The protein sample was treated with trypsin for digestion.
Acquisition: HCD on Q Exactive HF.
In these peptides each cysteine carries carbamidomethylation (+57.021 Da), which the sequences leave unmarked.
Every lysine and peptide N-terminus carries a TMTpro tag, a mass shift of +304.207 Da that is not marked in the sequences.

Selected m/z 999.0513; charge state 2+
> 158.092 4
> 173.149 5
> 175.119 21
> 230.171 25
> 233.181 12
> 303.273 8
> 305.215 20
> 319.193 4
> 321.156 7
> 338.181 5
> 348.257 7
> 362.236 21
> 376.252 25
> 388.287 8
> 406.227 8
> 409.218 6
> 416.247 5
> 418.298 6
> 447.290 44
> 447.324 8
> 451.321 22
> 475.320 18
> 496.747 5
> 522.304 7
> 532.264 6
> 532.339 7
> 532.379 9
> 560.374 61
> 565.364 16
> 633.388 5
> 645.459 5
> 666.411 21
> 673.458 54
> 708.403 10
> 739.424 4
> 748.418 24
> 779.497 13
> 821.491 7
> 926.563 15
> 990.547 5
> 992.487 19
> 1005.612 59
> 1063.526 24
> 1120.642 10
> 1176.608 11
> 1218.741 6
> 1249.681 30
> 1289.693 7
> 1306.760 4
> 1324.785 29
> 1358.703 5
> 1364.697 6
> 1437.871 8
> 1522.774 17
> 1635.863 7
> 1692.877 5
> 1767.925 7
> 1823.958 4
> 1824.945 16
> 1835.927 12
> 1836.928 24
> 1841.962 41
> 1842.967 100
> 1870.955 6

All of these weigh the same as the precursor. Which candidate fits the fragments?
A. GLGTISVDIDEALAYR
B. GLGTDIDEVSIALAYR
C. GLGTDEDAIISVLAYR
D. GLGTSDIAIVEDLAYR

GLGTDEDAIISVLAYR (C). b and y ions that find a matching peak: 11 for A, 13 for B, 21 for C and 11 for D.

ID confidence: confident
Annotation:
  158.092 y(1)-17
  175.119 y(1)
  305.215 whole tag
  321.156 y(2)-17
  338.181 y(2)
  362.236 b(1)
  409.218 y(3)
  447.324 a(2)
  475.320 b(2)
  522.304 y(4)
  532.339 b(3)
  633.388 b(4)
  708.403 y(6)
  748.418 b(5)
  821.491 y(7)
  992.487 b(7)
  1005.612 y(9)
  1063.526 b(8)
  1120.642 y(10)
  1176.608 b(9)
  1249.681 y(11)
  1289.693 b(10)
  1358.703 b(11)-18
  1364.697 y(12)
  1522.774 y(14)
  1635.863 y(15)
Probable co-eluting peptide: AAILPTSIFLTNK, charge 2, m/z 999.12; its peaks: b(2) 447.290, y(1) 451.321, b(3) 560.374, y(2) 565.364, y(3) 666.411, b(4) 673.458, y(4) 779.497, y(5) 926.563, b(9) 1218.741, y(9) 1324.785, y(10) 1437.871